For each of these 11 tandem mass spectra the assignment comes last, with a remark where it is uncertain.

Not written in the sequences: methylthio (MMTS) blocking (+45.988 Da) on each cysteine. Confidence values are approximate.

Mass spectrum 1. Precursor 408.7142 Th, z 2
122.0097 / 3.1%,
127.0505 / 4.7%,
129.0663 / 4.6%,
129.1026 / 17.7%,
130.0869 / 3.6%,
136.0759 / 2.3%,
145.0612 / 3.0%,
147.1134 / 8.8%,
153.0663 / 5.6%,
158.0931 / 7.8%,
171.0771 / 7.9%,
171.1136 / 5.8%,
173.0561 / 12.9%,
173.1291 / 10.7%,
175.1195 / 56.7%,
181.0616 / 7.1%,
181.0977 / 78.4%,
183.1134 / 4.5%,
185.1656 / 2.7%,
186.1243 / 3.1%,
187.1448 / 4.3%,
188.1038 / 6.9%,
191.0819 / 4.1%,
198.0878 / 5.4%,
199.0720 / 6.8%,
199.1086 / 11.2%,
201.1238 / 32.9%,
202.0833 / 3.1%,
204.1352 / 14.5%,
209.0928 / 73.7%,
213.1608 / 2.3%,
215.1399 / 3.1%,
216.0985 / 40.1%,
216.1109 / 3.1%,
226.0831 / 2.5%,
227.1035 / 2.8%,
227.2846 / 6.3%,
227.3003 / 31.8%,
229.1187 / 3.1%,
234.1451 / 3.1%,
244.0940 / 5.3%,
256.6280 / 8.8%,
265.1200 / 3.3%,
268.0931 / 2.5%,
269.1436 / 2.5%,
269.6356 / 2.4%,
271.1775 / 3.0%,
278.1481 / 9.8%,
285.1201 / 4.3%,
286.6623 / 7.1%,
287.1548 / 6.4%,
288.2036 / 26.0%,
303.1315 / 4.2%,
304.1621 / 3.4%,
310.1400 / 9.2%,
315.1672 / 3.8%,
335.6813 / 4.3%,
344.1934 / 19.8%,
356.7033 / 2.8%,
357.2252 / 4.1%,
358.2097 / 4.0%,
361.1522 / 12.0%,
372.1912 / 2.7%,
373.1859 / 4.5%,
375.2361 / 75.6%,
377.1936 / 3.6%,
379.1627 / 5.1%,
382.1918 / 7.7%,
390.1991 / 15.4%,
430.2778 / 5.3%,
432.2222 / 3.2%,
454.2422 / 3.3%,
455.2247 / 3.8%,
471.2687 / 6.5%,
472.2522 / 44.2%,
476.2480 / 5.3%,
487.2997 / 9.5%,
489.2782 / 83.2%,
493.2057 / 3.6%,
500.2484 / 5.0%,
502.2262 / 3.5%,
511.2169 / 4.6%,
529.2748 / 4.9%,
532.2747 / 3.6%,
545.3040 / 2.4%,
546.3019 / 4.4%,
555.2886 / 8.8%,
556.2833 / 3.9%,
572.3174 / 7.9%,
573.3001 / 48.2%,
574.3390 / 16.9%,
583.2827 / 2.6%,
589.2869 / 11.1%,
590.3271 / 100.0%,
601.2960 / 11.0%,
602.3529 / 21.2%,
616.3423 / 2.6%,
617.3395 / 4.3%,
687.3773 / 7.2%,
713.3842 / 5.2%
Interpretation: EPTNSLR
How sure: high
Other possibilities: none
Molecular formula: C33H57N11O13
Error: +0.1 ppm
Matched intensity: 60%
Order not shown by the fragments: none
Annotation: 158.09 (y1-NH3); 173.13 (internal-SL-CO); 175.12 (y1); 183.11 (internal-SL-H2O); 188.10 (internal-TN-CO); 198.09 (internal-TN-H2O); 199.11 (a2); 201.12 (internal-SL); 202.08 (internal-NS); 209.09 (b2-H2O); 216.10 (internal-TN); 227.10 (b2); 271.18 (y2-NH3); 285.12 (internal-TNS-H2O); 286.66 (y5-H2O^2); 287.15 (y5-NH3^2); 288.20 (y2); 303.13 (internal-TNS); 310.14 (b3-H2O); 315.17 (internal-NSL); 335.68 (y6-NH3^2); 344.19 (y6^2); 357.23 (y3-H2O); 358.21 (y3-NH3); 375.24 (y3); 471.27 (y4-H2O); 472.25 (y4-NH3); 489.28 (y4); 511.22 (b5-H2O); 572.32 (y5-H2O); 573.30 (y5-NH3); 590.33 (y5); 687.38 (y6)

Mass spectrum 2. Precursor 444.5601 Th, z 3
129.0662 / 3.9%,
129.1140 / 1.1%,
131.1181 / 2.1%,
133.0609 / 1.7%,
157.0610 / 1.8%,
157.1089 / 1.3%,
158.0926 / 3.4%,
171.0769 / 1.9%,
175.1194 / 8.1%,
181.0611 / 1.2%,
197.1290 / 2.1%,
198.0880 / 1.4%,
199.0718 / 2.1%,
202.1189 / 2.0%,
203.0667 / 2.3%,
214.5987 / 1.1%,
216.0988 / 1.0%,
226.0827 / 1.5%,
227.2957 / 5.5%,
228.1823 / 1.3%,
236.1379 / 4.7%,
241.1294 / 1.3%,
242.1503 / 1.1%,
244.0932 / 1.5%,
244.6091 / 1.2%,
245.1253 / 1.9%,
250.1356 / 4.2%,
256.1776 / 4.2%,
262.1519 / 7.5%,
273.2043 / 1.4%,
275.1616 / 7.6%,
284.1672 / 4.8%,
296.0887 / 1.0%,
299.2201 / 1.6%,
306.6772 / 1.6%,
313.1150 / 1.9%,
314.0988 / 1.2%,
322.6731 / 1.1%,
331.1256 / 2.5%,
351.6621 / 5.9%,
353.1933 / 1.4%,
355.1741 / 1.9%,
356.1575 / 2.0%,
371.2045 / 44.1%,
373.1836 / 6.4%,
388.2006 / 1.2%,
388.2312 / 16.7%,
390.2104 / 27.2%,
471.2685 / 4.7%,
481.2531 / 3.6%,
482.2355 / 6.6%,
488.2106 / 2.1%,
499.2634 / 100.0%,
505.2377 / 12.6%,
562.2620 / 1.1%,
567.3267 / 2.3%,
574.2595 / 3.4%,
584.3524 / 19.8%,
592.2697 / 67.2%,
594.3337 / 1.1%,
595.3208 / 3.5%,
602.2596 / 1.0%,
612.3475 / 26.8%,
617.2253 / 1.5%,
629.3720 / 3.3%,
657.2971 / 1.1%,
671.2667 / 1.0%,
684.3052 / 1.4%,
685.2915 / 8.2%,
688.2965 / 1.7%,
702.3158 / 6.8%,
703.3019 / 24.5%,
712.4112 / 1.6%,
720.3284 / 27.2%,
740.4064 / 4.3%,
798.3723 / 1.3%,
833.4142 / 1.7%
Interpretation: no peptide assigned

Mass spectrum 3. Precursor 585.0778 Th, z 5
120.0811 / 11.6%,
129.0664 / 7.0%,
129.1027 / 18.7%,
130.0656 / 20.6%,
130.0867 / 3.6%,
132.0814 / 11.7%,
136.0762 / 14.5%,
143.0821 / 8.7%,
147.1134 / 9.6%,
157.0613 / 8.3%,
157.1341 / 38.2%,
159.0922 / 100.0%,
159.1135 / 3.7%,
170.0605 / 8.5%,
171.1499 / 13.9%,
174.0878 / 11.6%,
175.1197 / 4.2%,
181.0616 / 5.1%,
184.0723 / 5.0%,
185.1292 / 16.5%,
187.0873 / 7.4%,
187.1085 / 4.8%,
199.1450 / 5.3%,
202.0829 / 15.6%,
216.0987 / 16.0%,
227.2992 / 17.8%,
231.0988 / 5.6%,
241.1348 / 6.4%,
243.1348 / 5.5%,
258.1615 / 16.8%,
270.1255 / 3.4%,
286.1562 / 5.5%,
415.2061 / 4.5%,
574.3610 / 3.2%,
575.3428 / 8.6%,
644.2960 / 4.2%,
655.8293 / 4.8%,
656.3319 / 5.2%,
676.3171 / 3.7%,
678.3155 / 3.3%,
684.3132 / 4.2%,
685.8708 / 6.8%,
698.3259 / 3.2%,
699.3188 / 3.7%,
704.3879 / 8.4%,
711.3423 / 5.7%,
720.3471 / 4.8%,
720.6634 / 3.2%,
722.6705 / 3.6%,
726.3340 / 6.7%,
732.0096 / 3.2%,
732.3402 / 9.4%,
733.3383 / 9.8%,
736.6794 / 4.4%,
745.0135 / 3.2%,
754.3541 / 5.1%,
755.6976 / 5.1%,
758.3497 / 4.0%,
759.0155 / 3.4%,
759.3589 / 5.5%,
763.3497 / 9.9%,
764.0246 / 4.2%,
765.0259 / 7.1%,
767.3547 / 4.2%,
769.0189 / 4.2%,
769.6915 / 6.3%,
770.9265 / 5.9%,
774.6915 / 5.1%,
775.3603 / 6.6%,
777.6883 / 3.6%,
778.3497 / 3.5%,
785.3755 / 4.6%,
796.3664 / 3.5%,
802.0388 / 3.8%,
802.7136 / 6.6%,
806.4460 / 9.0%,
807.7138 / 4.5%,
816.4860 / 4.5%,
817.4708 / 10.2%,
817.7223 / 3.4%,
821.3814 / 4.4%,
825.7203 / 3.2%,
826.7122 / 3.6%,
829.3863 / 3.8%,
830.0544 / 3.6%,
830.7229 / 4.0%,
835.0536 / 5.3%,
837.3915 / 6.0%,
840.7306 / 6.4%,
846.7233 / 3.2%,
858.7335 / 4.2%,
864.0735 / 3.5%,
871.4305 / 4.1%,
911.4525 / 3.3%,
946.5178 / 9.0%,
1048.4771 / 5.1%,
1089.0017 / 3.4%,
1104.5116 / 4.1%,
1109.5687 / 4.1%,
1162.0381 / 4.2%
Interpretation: none found

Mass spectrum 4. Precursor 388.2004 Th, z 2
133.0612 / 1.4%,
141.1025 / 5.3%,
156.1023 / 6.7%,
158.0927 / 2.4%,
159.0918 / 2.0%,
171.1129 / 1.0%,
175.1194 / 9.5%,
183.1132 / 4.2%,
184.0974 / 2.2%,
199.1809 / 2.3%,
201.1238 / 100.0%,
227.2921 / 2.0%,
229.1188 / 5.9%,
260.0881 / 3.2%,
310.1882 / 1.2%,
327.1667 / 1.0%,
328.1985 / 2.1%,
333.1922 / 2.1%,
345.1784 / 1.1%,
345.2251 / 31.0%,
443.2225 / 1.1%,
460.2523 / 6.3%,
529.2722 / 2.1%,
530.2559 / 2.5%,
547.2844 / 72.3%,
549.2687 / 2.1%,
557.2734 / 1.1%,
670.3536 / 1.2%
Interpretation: DISDGLR
How sure: moderate
Other possibilities: none
Annotation: 158.09 (y1-NH3); 171.11 (internal-GL); 175.12 (y1); 201.12 (a2); 229.12 (b2); 260.09 (internal-SDG); 328.20 (y3-NH3); 345.23 (y3); 443.22 (y4-NH3); 460.25 (y4); 529.27 (y5-H2O); 530.26 (y5-NH3); 547.28 (y5)

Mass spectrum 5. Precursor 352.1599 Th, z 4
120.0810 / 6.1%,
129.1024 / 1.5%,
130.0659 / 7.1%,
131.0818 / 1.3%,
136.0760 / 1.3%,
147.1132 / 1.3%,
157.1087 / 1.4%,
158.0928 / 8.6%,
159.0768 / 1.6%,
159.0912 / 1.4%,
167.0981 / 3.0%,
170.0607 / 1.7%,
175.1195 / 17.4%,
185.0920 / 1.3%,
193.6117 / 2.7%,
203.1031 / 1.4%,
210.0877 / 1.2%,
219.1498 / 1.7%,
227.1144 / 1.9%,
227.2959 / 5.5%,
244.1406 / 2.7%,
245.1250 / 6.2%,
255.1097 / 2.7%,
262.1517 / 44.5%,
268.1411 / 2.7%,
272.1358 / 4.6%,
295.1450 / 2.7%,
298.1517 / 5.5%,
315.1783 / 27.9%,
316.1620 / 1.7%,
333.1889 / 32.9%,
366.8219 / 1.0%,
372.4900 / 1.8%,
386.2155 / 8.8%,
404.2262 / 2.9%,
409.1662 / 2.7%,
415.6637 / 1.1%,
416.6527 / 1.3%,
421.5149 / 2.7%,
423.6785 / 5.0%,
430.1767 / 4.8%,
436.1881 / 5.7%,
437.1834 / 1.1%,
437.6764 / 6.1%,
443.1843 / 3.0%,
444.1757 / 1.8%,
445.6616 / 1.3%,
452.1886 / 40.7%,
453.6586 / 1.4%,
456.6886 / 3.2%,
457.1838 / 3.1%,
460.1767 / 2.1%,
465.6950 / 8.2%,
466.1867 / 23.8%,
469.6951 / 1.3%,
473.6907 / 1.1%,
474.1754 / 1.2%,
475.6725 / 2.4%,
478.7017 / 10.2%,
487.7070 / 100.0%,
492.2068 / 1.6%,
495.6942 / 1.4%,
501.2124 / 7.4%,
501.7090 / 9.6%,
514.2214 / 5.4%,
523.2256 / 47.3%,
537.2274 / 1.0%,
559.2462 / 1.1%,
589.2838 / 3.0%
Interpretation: unknown

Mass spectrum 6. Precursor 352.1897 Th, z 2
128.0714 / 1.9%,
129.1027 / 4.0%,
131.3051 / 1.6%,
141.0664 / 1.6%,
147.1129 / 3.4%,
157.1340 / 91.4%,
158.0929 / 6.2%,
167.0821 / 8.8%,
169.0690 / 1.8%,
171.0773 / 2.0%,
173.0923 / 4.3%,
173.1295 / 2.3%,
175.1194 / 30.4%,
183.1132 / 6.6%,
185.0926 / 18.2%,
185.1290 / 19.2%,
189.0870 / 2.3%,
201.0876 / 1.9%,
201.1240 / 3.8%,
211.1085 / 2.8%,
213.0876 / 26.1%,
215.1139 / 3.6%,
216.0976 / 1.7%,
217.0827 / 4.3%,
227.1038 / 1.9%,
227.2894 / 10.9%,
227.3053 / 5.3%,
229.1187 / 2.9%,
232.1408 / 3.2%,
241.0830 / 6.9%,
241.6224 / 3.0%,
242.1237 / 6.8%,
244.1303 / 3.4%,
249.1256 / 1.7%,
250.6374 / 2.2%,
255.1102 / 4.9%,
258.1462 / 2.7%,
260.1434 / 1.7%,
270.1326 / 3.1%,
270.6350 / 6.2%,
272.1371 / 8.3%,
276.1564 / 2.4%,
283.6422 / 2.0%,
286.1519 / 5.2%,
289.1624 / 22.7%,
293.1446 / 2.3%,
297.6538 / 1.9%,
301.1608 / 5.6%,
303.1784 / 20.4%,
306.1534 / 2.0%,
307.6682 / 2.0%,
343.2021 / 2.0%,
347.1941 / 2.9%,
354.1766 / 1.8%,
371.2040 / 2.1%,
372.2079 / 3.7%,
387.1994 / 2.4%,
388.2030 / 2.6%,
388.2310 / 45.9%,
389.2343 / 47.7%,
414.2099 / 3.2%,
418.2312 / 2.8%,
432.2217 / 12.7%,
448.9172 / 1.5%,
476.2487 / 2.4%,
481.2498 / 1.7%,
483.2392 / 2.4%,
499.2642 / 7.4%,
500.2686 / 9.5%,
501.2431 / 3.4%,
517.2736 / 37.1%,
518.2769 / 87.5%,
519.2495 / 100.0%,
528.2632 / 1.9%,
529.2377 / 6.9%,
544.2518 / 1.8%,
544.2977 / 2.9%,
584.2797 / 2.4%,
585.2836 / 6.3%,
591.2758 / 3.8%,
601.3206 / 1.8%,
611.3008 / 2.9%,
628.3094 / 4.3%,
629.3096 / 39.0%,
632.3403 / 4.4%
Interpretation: ALSEAGR
How sure: high
Other possibilities: none
Molecular formula: C28H50N10O11
Error: -1.7 ppm
Matched intensity: 36%
Order not shown by the fragments: none
Annotation: 157.13 (a2); 158.09 (y1-NH3); 175.12 (y1); 185.13 (b2); 215.11 (y2-NH3); 232.14 (y2); 286.15 (y3-NH3); 303.18 (y3); 307.67 (y6-H2O^2); 414.21 (y4-H2O); 432.22 (y4); 501.24 (y5-H2O); 519.25 (y5); 632.34 (y6)

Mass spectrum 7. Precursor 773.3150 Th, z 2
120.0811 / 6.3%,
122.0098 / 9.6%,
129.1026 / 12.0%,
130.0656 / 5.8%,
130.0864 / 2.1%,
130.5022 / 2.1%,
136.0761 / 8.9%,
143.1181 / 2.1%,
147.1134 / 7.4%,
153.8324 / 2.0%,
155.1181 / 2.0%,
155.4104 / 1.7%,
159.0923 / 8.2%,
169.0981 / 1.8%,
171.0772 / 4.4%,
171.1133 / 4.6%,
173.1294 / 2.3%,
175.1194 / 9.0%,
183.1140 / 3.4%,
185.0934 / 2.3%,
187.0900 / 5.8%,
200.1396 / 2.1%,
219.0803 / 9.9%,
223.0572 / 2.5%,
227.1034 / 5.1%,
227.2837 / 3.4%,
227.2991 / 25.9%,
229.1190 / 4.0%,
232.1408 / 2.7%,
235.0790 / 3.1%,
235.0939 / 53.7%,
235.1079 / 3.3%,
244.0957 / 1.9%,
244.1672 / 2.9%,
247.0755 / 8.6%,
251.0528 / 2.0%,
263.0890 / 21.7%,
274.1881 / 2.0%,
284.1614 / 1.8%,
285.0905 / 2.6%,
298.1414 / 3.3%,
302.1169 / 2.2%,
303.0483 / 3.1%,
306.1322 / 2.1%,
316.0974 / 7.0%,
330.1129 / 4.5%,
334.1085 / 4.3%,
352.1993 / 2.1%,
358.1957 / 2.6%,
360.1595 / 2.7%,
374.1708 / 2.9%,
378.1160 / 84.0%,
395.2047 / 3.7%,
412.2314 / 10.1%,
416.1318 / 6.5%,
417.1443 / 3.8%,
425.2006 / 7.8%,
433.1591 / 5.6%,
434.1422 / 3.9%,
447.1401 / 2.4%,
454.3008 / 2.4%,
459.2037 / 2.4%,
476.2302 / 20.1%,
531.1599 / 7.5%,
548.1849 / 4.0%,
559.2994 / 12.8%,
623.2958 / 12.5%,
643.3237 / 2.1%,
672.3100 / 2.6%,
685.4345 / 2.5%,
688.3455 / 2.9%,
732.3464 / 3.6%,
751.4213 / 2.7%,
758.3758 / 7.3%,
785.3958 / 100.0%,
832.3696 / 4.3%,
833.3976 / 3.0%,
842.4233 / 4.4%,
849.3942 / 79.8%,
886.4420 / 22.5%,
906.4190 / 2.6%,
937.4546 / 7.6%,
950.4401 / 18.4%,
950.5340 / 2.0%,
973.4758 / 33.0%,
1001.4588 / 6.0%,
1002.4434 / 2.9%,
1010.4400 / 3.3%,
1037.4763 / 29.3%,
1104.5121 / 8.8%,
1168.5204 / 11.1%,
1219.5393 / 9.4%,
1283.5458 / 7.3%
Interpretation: no reliable match

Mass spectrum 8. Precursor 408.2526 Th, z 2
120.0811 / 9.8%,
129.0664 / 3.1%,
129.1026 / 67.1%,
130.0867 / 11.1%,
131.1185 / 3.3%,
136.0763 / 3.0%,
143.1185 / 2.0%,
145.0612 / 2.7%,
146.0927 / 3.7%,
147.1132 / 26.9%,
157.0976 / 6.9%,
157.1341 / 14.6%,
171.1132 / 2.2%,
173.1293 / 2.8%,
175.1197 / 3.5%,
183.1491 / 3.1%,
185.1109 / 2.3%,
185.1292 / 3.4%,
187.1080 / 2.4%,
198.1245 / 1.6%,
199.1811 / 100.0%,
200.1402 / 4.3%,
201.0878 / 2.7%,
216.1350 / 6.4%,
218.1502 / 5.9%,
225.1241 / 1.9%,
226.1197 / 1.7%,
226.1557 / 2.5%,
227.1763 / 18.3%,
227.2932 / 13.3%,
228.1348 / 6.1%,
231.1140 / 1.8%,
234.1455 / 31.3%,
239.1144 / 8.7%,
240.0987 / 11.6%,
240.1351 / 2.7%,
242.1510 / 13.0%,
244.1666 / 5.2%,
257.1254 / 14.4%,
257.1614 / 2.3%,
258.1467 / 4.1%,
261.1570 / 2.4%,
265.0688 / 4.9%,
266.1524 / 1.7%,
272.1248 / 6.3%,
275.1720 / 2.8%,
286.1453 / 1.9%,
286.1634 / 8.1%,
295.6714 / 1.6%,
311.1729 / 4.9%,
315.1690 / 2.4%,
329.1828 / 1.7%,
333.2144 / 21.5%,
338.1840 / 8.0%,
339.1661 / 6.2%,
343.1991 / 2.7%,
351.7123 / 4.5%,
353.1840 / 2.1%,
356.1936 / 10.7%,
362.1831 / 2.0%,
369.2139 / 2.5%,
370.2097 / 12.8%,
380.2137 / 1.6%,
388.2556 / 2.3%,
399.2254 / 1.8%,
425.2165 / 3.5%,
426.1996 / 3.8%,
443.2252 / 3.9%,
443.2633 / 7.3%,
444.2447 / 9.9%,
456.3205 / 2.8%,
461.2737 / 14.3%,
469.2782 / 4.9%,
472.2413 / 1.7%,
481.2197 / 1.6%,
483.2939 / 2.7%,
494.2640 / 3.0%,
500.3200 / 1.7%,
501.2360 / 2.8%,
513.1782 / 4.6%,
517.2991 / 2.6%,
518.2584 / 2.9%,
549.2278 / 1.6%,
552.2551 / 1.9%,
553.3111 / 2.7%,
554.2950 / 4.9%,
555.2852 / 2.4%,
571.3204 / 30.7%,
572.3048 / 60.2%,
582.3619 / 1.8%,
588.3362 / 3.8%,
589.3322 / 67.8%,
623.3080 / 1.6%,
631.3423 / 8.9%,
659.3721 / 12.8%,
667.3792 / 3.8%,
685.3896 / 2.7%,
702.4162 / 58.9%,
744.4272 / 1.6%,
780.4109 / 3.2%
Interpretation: LLQQVSK
How sure: high
Other possibilities: none
Molecular formula: C36H66N10O11
Error: -0.7 ppm
Matched intensity: 70%
Order not shown by the fragments: none
Annotation: 129.10 (y1-H2O); 130.09 (y1-NH3); 147.11 (y1); 187.11 (internal-VS); 199.18 (a2); 200.14 (internal-QV-CO); 216.14 (y2-H2O); 227.18 (b2); 228.13 (internal-QV); 234.15 (y2); 242.15 (internal-LQ); 257.13 (internal-QQ); 286.16 (y5-H2O^2); 315.17 (internal-QVS); 333.21 (y3); 343.20 (y6-NH3^2); 351.71 (y6^2); 356.19 (internal-QQV); 370.21 (internal-LQQ); 443.23 (internal-QQVS); 443.26 (y4-H2O); 444.24 (y4-NH3); 461.27 (y4); 469.28 (internal-LQQV); 483.29 (b4); 571.32 (y5-H2O); 572.30 (y5-NH3); 582.36 (b5); 589.33 (y5); 685.39 (y6-NH3); 702.42 (y6)

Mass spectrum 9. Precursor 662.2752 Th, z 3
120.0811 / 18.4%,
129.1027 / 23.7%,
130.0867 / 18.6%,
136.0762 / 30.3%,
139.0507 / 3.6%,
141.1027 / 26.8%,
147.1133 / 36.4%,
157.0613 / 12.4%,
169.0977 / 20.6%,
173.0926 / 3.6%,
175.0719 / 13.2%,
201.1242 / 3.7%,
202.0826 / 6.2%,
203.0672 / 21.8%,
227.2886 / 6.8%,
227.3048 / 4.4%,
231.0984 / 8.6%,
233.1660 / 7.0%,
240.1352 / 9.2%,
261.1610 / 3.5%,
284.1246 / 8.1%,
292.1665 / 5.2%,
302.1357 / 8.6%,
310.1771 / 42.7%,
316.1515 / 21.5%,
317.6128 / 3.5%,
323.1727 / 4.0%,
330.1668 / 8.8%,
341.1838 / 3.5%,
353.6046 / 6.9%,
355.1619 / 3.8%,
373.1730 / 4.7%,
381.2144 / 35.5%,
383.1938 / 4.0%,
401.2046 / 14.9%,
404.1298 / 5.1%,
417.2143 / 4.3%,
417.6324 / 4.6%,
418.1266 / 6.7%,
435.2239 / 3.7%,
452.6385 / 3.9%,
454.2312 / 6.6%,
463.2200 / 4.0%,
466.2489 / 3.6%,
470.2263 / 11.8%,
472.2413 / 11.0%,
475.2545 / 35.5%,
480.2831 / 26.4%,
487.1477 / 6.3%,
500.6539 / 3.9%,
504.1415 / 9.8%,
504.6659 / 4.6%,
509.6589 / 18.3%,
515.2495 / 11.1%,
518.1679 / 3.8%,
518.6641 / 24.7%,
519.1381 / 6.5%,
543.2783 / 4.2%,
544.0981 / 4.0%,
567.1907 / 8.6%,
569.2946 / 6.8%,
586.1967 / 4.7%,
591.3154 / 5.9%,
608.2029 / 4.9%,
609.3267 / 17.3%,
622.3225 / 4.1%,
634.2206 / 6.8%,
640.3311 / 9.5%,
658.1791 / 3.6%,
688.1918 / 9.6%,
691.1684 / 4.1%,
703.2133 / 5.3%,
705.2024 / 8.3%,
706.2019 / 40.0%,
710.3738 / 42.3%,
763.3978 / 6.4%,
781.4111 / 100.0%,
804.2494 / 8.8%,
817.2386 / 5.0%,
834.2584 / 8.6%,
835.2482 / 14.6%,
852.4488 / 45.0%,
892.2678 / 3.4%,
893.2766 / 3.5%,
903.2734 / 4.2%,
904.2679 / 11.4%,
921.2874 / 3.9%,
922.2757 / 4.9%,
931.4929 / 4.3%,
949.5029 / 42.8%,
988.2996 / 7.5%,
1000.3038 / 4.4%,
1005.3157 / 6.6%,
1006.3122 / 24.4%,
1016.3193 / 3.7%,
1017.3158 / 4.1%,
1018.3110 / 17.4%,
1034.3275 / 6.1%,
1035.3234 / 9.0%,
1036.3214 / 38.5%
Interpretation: unidentified

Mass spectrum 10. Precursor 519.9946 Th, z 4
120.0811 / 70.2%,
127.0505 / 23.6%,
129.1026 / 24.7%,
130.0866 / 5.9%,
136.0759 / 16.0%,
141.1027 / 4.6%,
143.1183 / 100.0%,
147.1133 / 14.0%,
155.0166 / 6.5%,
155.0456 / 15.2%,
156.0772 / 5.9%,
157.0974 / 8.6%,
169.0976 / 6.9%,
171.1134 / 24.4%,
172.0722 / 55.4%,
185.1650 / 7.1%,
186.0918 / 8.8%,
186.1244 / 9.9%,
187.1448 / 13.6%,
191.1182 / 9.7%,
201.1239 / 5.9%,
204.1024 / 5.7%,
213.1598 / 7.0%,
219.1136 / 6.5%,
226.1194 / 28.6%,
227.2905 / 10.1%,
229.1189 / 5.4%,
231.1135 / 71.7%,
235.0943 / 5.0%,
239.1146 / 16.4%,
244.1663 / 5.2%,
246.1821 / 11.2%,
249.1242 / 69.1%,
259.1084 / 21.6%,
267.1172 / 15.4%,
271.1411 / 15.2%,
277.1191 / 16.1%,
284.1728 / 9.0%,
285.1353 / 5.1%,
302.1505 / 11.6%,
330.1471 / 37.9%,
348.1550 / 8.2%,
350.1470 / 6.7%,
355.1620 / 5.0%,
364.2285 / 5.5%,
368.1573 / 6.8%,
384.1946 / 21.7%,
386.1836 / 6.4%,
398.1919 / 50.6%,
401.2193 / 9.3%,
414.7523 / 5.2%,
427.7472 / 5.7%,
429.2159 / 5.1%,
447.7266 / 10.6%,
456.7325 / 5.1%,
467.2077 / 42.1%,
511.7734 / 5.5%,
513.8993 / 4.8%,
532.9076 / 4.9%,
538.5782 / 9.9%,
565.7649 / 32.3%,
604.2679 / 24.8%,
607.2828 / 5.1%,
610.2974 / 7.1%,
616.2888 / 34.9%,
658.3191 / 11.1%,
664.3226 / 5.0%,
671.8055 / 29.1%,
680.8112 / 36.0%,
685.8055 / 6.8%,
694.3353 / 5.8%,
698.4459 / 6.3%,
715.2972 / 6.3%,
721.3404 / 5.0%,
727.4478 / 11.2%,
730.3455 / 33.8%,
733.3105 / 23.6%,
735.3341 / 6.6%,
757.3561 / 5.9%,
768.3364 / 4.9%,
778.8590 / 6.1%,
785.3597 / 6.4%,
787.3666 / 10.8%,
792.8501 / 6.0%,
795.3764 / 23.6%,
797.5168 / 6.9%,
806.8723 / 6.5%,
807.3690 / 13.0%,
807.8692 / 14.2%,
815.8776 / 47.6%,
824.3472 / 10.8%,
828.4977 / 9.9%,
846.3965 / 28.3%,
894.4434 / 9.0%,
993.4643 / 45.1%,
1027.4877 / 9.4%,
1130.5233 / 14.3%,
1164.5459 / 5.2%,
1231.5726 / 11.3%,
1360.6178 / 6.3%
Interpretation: unassigned

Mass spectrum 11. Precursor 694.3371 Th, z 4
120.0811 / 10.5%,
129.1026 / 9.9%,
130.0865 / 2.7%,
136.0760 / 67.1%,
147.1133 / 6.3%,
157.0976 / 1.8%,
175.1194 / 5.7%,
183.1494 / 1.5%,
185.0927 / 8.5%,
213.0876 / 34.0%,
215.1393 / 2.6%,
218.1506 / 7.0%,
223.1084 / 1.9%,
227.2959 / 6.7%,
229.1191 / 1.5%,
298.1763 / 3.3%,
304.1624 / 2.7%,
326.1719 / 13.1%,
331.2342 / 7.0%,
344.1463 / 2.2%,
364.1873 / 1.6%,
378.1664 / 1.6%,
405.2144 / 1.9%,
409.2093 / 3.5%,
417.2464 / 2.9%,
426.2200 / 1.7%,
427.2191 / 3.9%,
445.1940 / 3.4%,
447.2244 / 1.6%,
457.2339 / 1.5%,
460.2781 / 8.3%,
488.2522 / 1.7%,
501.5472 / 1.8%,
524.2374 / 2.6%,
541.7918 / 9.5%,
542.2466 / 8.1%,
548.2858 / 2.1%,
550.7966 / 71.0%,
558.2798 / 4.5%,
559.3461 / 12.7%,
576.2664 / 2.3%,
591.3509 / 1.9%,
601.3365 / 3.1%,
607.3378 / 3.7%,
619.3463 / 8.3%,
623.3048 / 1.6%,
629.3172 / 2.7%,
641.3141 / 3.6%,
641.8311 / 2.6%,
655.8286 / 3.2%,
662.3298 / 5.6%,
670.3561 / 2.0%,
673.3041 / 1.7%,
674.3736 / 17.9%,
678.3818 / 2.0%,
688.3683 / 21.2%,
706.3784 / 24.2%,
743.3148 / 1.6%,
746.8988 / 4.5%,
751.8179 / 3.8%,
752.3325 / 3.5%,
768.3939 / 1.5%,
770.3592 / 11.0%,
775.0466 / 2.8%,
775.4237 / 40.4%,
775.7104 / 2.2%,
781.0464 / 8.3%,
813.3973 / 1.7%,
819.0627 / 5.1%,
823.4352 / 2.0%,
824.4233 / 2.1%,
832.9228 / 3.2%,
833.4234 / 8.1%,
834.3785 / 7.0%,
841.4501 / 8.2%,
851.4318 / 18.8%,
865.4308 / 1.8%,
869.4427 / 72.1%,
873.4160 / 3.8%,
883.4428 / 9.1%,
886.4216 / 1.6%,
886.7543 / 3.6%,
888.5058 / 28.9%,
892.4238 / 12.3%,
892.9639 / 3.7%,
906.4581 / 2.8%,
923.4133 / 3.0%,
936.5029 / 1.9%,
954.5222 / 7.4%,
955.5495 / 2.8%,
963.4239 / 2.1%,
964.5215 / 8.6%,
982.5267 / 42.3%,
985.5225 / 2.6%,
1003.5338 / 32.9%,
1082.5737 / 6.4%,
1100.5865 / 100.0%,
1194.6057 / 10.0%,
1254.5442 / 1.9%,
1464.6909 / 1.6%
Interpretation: no confident match

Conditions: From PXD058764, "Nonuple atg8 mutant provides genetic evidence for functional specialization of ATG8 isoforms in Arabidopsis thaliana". This one is from Arabidopsis thaliana. Experimental condition: strain: Col-0; material: seedlings, 7-day-old; extract: streptavidin pull-down of biotinylated proteins, on-bead trypsin digest. The proteins were cleaved with trypsin. MS/MS on Orbitrap Exploris 480, fragmentation by HCD.